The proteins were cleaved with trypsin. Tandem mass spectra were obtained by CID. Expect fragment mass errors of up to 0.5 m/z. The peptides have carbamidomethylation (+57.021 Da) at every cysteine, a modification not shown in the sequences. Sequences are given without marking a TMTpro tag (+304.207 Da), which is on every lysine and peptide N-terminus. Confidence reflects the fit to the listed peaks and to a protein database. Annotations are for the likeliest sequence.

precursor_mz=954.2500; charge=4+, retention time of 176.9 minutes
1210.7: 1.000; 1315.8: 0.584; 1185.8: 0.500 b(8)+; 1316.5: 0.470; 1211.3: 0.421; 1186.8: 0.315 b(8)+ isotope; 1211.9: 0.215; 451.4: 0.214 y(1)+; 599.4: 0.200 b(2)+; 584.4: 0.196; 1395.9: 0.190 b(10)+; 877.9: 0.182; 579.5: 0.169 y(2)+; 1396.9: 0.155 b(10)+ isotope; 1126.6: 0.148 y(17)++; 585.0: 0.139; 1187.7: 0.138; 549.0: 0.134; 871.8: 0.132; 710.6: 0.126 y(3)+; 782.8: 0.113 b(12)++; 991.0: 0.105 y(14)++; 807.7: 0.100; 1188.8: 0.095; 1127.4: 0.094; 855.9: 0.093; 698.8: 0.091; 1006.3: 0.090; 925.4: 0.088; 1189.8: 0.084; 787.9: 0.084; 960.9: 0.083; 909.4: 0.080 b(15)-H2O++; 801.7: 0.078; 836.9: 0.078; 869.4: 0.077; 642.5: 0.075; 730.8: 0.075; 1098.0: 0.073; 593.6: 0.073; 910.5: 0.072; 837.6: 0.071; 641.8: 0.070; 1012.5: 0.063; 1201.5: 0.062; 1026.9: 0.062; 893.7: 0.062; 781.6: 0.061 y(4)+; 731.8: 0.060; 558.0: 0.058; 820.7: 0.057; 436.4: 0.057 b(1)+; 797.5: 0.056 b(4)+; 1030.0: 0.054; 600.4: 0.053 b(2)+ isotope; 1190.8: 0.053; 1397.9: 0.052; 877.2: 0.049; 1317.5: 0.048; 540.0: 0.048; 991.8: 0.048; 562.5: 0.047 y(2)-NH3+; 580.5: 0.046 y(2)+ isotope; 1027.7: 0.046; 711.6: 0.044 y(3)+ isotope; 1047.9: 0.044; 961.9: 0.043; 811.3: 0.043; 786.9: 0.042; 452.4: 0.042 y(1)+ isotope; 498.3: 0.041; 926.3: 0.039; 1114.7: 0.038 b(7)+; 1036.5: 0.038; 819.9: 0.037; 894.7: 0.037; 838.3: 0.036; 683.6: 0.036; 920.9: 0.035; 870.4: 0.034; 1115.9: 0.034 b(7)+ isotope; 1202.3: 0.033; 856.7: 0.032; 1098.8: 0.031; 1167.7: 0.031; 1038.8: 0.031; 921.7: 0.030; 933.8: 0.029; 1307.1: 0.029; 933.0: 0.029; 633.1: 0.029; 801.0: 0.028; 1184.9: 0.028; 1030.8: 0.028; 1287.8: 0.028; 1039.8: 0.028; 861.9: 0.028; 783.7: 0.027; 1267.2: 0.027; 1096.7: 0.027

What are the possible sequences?
* MYPTDDSAPLPAGTLDQPLFEVIQEAMQK - 0.99

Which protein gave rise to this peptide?
Glycogen debranching enzyme (AGL, P35573), residues 1182 to 1210.

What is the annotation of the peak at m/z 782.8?
Peak at m/z 782.8, assigned b(12)++: the first 12 residues (MYPTDDSAPLPA), charge 2+.